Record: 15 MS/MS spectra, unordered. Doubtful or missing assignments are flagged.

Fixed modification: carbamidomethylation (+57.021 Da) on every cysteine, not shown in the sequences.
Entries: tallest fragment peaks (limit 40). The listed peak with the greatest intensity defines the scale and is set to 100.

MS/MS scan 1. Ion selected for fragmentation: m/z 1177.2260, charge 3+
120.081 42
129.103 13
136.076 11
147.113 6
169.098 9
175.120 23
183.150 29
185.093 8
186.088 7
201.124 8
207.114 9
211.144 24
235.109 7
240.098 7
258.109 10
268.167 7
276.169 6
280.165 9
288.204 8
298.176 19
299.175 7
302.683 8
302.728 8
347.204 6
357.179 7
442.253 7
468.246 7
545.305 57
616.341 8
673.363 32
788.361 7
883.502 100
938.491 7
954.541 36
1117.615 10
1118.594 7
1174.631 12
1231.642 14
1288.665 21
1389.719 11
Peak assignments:
y(1) +R	175.120
y(2) +T	276.169
y(3) +A	347.204
y(5) +PT	545.305
y(6) +A	616.341
y(7) +G	673.363
y(9) +PL	883.502
y(9)++	442.253
y(10) +A	954.541
y(11) +Y	1117.615
y(12) +G	1174.631
y(13) +G	1231.642
y(14) +G	1288.665
y(15) +T	1389.719
b(3)-H2O	258.109
b(4)-H2O	357.179
internal AP	169.098
internal PL-CO	183.150
internal AN	186.088
internal LS	201.124
internal FS-CO	207.114
internal PL	211.144
internal FS	235.109
internal PLG	268.167
internal PLS-H2O	280.165
internal PLS	298.176
Imm-F	120.081
Imm-Y	136.076
What it could be:
1) STSVNS[+79.9663]TFSFAANLFPLSSTTGGGYAPLGAPTATR with an M+1 precursor, 20%
2) STS[+79.9663]VNSTFSFAANLFPLSSTTGGGYAPLGAPTATR with an M+1 precursor, 15%
3) STSVNSTFS[+79.9663]FAANLFPLSSTTGGGYAPLGAPTATR with an M+1 precursor, 15%
4) STSVNST[+79.9663]FSFAANLFPLSSTTGGGYAPLGAPTATR with an M+1 precursor, 10%

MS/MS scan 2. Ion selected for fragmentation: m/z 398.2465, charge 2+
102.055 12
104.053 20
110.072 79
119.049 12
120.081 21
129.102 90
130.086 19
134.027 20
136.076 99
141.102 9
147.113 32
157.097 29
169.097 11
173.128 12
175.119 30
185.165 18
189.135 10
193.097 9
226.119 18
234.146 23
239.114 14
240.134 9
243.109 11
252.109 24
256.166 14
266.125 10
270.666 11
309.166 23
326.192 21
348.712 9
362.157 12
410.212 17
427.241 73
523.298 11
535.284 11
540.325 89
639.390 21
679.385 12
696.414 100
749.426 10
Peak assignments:
y(1) +R[+14.0157]	189.135
y(2) +H	326.192
y(3) +T	427.241
y(4) +I	540.325
y(4)++	270.666
y(5) +V	639.390
y(6) +G	696.414
y(6)++	348.712
b(2) +VG	157.097
b(3) +V	256.166
y(2)-NH3	309.166
y(3)-NH3	410.212
y(4)-NH3	523.298
y(6)-NH3	679.385
a(2)	129.102
internal TH	239.114
Imm-H	110.072
What it could be:
1) VGVITHR[+14.0157], 85%
Mods: methylation on R7
Error: +2.7 ppm
Bonds covered: 6 of 6
Protein's organism: Neurospora crassa
Order not fixed by the main ion series: none

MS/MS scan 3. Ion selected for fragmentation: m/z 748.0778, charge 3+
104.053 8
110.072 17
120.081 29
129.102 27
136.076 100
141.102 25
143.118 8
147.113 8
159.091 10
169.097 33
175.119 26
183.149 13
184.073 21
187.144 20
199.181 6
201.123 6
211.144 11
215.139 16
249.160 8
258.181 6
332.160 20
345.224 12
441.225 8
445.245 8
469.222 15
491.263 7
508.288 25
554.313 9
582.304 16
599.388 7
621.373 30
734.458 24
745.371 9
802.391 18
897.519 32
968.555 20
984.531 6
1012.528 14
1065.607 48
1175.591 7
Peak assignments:
y(1) +R	175.119
y(3) +GL	345.224
y(4) +Y	508.288
y(5) +L	621.373
y(6) +L	734.458
y(7) +Y	897.519
y(8) +A	968.555
y(9) +P	1065.607
b(2) +LS	201.123
b(3) +M	332.160
b(4) +H	469.222
b(5) +L	582.304
b(6) +Y	745.371
b(7) +G	802.391
b(9) +PL	1012.528
b(10) +Y	1175.591
y(4)-NH3	491.263
b(8)-H2O++	441.225
a(5)	554.313
a(9)	984.531
internal PA-CO	141.102
internal PA	169.097
internal PL-CO	183.149
internal PL	211.144
internal LYPA	445.245
Imm-M	104.053
Imm-H	110.072
Imm-Y	136.076
What it could be:
1) LSMHLYGPLYPAYLLYGLR with an M+2 precursor, 99%
Mods: none
Bonds covered: 15 of 18
Protein's organism: Neurospora crassa
Order not fixed by the main ion series: L1-S2, P8-L9, G17-L18

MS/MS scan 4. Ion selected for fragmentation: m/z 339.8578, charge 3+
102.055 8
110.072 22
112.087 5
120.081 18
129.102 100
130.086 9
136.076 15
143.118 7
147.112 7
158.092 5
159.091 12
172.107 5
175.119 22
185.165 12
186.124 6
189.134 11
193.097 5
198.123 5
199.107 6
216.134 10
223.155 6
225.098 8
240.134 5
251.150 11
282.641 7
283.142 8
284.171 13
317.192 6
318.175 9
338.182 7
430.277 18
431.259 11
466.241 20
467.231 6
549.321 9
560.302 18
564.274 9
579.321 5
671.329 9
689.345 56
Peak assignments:
y(1) +R	175.119
y(2) +E[+14.0157]	318.175
y(3) +I	431.259
y(3)++	216.134
y(4) +E	560.302
y(5) +E	689.345
y(1)-NH3	158.092
y(5)-H2O	671.329
Imm-E	102.055
Imm-R-NH3	112.087
What it could be:
1) LSKEEIE[+14.0157]R, 85%
Mods: methylation on E7
Error: +1.3 ppm
Bonds covered: 5 of 7
Protein's organism: Neurospora crassa
Order not fixed by the main ion series: L1-K3

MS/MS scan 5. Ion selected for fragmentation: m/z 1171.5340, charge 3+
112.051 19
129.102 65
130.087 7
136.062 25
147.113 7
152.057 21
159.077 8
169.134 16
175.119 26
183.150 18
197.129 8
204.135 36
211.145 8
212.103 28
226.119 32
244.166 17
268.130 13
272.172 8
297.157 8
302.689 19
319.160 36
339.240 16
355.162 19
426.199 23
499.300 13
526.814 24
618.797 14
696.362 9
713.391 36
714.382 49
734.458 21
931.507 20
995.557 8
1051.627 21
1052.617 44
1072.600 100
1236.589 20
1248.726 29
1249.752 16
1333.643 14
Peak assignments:
y(1) +K	147.113
y(2) +G	204.135
y(3) +N[+0.9840]	319.160
y(7)	714.382
y(10) +PIK	1052.617
y(10)++	526.814
y(12) +PV	1248.726
y(25)++	1333.643
b(2) +AS	159.077
y(1)-H2O	129.102
y(1)-NH3	130.087
b(3)-H2O	212.103
internal PQA	297.157
internal PIK	339.240
internal PQE	355.162
internal PQEA	426.199
What it could be:
1) ASATDSANESESAAAKPQEAS[+79.9663]T[+79.9663]PVPIKPQAVN[+0.9840]GK, 60%

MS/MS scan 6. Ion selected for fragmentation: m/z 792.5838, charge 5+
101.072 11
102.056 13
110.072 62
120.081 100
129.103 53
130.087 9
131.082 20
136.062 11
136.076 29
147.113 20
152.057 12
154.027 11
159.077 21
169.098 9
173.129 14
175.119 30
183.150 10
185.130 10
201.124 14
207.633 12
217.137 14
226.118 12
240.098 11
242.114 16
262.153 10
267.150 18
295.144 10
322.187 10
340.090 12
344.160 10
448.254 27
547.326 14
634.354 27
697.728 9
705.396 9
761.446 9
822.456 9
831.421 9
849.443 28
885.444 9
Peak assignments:
y(1) +R	175.119
y(2) +S	262.153
y(4) +SV	448.254
y(5) +V	547.326
y(6) +S	634.354
y(7) +A	705.396
y(9) +GS	849.443
b(2) +SA	159.077
b(3) +T[+79.9663]	340.090
y(9)-H2O	831.421
b(3)-H3PO4	242.114
a(2)	131.082
internal AI	185.130
Imm-Q	101.072
Imm-E	102.056
Imm-H	110.072
Imm-Y	136.076
What it could be:
1) SAT[+79.9663]PYGQNHAGSAIPRPVLETQHAATGSEVGSASVSVSR with an M+2 precursor, 40%
2) S[+79.9663]ATPYGQNHAGSAIPRPVLETQHAATGSEVGSASVSVSR with an M+2 precursor, 5%

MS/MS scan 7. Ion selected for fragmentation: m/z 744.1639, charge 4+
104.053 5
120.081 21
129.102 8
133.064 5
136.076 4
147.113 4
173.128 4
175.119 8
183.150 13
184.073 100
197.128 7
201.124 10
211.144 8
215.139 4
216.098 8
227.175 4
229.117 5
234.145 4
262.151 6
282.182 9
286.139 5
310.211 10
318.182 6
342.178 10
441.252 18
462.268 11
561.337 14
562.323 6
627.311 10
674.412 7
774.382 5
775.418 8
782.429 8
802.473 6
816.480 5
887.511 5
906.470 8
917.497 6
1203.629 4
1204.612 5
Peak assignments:
y(1) +R	175.119
y(2) +S	262.151
y(4) +TV	462.268
y(5) +V	561.337
y(6) +L	674.412
y(7) +Q	802.473
y(8) +D	917.497
y(11) +TNA	1203.629
b(2) +TN	216.098
b(8)-H2O	774.382
Imm-Y	136.076
What it could be:
1) TNYGVASVLVSILEPIITNADQLVTVSR with an M+1 precursor, 85%
Mods: none
Bonds covered: 9 of 27
Protein's organism: Neurospora crassa
Order not fixed by the main ion series: T1-N2, Y3-I17, T18-A20, T25-V26

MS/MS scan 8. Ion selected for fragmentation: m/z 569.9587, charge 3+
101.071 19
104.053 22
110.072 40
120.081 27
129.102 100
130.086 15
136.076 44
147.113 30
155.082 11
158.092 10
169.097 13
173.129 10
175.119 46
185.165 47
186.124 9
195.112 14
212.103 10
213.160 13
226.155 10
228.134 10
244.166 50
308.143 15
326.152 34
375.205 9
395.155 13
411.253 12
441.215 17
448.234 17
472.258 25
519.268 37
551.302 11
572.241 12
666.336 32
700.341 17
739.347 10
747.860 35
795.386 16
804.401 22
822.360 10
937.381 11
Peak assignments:
y(1) +R	175.119
y(4) +AAM	448.234
y(5) +A	519.268
y(6) +F	666.336
y(7) +E	795.386
y(13)++	747.860
y(14)++ +L	804.401
b(2) +VL	213.160
y(1)-NH3	158.092
y(13)-NH3++	739.347
a(2)	185.165
Imm-M	104.053
Imm-F	120.081
What it could be:
1) VLADRNDKEFAAAMR with an M+1 precursor, 99%
Mods: none
Bonds covered: 7 of 14
Protein's organism: Neurospora crassa
Order not fixed by the main ion series: A3-K8, A12-M14

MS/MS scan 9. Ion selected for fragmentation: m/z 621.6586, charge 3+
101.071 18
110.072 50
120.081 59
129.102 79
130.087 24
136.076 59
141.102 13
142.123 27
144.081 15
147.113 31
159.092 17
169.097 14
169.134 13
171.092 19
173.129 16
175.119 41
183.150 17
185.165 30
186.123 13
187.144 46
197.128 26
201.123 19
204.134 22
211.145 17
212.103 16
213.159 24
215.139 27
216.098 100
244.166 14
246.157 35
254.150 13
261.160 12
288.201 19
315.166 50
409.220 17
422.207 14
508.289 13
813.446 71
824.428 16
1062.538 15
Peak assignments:
y(1) +K	147.113
y(2) +G	204.134
y(4) +SM	422.207
y(8)	824.428
y(10) +TH	1062.538
b(2) +IT	215.139
y(1)-H2O	129.102
y(1)-NH3	130.087
y(2)-H2O	186.123
b(2)-H2O	197.128
a(2)	187.144
internal AVTH	409.220
Imm-Q	101.071
Imm-H	110.072
Imm-F	120.081
What it could be:
1) ITADTQAVTHAAFLSMGK with an M+1 precursor, 90%
Mods: none
Bonds covered: 6 of 17
Protein's organism: Neurospora crassa
Order not fixed by the main ion series: I1-T2, A3-V8, T9-H10, A11-L14, S15-M16

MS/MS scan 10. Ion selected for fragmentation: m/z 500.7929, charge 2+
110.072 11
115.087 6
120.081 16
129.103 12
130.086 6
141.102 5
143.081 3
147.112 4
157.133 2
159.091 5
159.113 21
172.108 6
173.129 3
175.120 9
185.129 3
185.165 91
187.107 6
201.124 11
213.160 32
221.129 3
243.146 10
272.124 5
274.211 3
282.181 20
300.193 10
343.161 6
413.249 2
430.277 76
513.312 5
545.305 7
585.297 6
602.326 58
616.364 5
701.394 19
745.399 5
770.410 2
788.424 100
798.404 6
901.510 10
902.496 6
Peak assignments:
y(4)	430.277
y(5) +D	545.305
y(6) +G	602.326
y(7) +V	701.394
y(8) +S	788.424
y(9) +L	901.510
b(2) +VL	213.160
b(3) +S	300.193
y(1)-NH3	172.108
y(2)-NH3	243.146
y(4)-NH3	413.249
y(6)-NH3	585.297
y(8)-H2O	770.410
b(3)-H2O	282.181
a(2)	185.165
internal IA-CO	157.133
internal SV-CO	159.113
internal LS-CO	173.129
internal IA	185.129
internal SV	187.107
internal LS	201.124
internal VGD	272.124
internal GDGI	343.161
What it could be:
1) VLSVGDGIAR[+14.0157], 80%

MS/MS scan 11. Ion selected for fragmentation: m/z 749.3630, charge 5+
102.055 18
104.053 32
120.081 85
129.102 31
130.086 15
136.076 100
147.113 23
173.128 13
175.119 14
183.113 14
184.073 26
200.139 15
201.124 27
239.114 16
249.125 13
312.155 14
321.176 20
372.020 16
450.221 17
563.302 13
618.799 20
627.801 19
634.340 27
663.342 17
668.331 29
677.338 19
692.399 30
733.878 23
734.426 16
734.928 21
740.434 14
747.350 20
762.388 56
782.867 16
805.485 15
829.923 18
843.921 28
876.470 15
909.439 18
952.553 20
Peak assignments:
y(1) +K	147.113
y(3) +SS	321.176
y(4) +E	450.221
y(5) +I	563.302
y(6) +A	634.340
y(8) +LE	876.470
b(2) +TH	239.114
b(12)++	627.801
b(13)++ +V	677.338
b(14)++ +L	733.878
b(15)++ +G	762.388
b(16)++ +Y	843.921
b(17)++ +M	909.439
y(1)-H2O	129.102
y(1)-NH3	130.086
b(12)-H2O++	618.799
b(13)-H2O++	668.331
Imm-E	102.055
Imm-M	104.053
Imm-F	120.081
Imm-Y	136.076
What it could be:
1) THLGQHLHAGDSVLGYMLEGTNFNSDALEAIESSK with an M+1 precursor, 75%
2) THLGQHLHAGDSVLGYMLEGTN[+0.9840]FNSDALEAIESSK, 5%
3) THLGQHLHAGDSVLGYMLEGTNFN[+0.9840]SDALEAIESSK, 5%
Protein's organism: Neurospora crassa

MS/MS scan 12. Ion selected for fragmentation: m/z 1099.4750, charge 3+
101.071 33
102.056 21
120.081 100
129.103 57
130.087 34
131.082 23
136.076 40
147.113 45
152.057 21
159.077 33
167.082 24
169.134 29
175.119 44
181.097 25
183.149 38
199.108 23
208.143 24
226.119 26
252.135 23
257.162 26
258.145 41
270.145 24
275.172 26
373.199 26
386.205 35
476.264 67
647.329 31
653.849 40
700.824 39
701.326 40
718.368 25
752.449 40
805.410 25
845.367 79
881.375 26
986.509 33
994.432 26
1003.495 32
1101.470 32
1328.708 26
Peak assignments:
y(1) +K	147.113
y(2) +Q	275.172
y(1)-H2O	129.103
y(1)-NH3	130.087
y(2)-H2O	257.162
y(2)-NH3	258.145
y(3)-H2O	386.205
b(3)-H2O	373.199
b(11)-H2O++	701.326
b(15)-H3PO4++	881.375
b(17)-H3PO4++	994.432
b(19)-H3PO4++	1101.470
Imm-Q	101.071
Imm-E	102.056
Imm-F	120.081
Imm-Y	136.076
What it could be:
1) RFSWERPSEQ[+0.9840]DS[+79.9663]SDAPEVDTTYQVEQK with an M+1 precursor, 30%
2) RFS[+79.9663]WERPSEQDSSDAPEVDTTYQVEQK with an M+2 precursor, 15%
3) RFSWERPS[+79.9663]EQDSSDAPEVDTTYQVEQK with an M+2 precursor, 10%

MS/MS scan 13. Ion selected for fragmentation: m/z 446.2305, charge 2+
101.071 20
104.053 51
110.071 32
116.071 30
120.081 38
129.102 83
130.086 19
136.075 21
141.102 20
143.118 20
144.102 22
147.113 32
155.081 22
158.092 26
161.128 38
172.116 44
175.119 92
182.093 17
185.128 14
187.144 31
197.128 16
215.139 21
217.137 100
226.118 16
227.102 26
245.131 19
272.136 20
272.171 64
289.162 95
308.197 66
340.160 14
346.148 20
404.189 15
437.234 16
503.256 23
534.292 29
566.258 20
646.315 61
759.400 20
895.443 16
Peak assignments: none
What it could be: no reliable match

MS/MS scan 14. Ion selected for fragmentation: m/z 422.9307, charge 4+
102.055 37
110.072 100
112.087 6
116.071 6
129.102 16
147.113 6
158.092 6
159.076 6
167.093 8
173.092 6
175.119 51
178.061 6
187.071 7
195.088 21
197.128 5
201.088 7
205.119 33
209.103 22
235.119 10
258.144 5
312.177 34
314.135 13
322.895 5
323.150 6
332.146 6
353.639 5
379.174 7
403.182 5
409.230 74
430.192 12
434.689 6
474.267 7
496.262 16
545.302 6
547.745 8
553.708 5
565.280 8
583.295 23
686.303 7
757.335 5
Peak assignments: none
What it could be: no confident match

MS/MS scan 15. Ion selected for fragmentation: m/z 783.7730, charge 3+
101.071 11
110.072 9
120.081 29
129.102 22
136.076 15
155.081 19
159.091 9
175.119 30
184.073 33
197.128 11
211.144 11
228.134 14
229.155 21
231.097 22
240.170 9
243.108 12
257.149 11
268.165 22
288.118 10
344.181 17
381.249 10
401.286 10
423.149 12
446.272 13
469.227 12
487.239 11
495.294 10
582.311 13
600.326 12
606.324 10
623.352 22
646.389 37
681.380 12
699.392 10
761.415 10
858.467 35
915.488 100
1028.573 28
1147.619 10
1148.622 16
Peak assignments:
y(1) +R	175.119
y(4) +ASL	446.272
y(6) +SL	646.389
y(7) +D	761.415
y(8) +P	858.467
y(9) +G	915.488
y(10) +L	1028.573
b(2) +E[+14.0157]L	257.149
b(4) +TE	487.239
b(5) +L	600.326
b(6) +V	699.392
b(4)-H2O	469.227
b(5)-H2O	582.311
b(6)-H2O	681.380
a(2)	229.155
internal PG	155.081
internal VP	197.128
internal LN	228.134
internal TE	231.097
internal NQ	243.108
internal PGI	268.165
internal LTE	344.181
internal PGIL	381.249
internal PGILN	495.294
internal PGILNQ	623.352
Imm-Q	101.071
What it could be:
1) E[+14.0157]LTELVPGILNQLGPDSLASLR, 55%
2) ELTE[+14.0157]LVPGILNQLGPDSLASLR, 35%
Protein's organism: Neurospora crassa

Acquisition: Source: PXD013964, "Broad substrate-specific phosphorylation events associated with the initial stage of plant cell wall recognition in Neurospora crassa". Sample organism: Neurospora crassa. Enzyme: trypsin. The data come from Q Exactive.